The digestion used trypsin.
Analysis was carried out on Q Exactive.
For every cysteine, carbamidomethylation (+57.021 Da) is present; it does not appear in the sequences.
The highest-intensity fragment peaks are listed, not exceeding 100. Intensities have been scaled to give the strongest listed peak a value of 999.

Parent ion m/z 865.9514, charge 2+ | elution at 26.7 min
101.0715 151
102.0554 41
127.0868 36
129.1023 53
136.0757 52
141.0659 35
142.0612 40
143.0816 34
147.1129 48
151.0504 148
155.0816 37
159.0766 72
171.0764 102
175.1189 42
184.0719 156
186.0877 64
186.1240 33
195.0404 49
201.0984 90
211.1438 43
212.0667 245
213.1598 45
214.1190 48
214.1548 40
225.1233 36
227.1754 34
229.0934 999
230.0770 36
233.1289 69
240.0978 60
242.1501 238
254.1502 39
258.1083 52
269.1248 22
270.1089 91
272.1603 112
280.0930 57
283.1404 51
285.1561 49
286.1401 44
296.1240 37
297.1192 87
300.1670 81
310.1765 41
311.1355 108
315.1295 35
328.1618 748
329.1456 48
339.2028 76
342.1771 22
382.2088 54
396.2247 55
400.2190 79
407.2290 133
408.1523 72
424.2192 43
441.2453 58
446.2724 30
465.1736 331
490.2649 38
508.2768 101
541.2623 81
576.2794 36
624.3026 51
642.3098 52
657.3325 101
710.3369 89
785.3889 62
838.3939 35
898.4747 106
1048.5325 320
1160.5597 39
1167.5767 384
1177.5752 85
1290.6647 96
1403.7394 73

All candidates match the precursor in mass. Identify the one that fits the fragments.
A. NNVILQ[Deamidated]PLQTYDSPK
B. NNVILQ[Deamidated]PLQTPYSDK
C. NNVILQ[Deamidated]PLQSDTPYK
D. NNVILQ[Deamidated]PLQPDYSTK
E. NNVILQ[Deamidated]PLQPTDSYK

C

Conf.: very strong
Identified fragments: 101.0715 Q immonium | 129.1023 y1-H2O | 136.0757 Y immonium | 147.1129 y1 | 186.1240 NV-CO internal | 201.0984 a2 | 211.1438 PL internal | 212.0667 b2-NH3 | 213.1598 VI internal | 214.1190 NV internal | 214.1548 LQ-CO internal | 227.1754 IL internal | 229.0934 b2 | 242.1501 LQ internal | 300.1670 a3 | 310.1765 y2 | 311.1355 b3-NH3 | 328.1618 b3 | 339.2028 PLQ internal | 407.2290 y3 | 424.2192 b4-NH3 | 441.2453 b4 | 490.2649 y4-H2O | 508.2768 y4 | 541.2623 PLQSD internal | 642.3098 PLQSDT internal | 710.3369 y6 | 838.3939 y7 | 1048.5325 y9 | 1177.5752 y10 | 1290.6647 y11 | 1403.7394 y12